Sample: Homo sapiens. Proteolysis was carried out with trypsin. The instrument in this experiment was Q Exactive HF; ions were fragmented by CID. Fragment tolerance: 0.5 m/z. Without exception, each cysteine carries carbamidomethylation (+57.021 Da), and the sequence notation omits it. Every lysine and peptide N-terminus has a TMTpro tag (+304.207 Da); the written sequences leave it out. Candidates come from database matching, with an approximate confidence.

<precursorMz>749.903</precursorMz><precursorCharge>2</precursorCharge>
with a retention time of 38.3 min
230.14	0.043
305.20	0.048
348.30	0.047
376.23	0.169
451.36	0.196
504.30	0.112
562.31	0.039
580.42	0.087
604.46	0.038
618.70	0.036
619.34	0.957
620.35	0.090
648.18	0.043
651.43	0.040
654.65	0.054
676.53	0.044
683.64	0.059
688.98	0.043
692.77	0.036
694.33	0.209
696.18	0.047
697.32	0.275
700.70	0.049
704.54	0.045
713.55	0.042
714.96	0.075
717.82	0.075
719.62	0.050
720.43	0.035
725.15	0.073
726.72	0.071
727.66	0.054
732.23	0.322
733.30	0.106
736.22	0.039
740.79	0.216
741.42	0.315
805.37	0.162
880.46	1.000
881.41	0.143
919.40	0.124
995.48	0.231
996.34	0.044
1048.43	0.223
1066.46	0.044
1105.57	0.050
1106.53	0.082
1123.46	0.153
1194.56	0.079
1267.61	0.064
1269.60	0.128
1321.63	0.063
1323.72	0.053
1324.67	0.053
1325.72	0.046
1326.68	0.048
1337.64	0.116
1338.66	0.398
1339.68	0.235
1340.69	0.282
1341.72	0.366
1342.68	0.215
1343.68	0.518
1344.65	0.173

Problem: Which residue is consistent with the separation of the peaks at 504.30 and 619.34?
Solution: The two peaks differ by 115.04; this matches aspartate (D), residue mass 115.03.

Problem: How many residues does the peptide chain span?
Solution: It contains 8 residues.

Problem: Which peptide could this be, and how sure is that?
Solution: AQDGENEK, 99%

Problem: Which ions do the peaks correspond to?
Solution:
  880.46 y5
  619.34 b3
  995.48 y6
  1048.43 b7
  740.79 parent-H2O(2+)
  694.33 y3
  451.36 y1
  376.23 b1
  805.37 b5
  1123.46 y7
  881.41 y5 M+1
  919.40 b6
  504.30 b2
  620.35 b3 M+1
  580.42 y2
  1106.53 y7-NH3
  1105.57 y7-H2O
  348.30 a1
  996.34 y6 M+1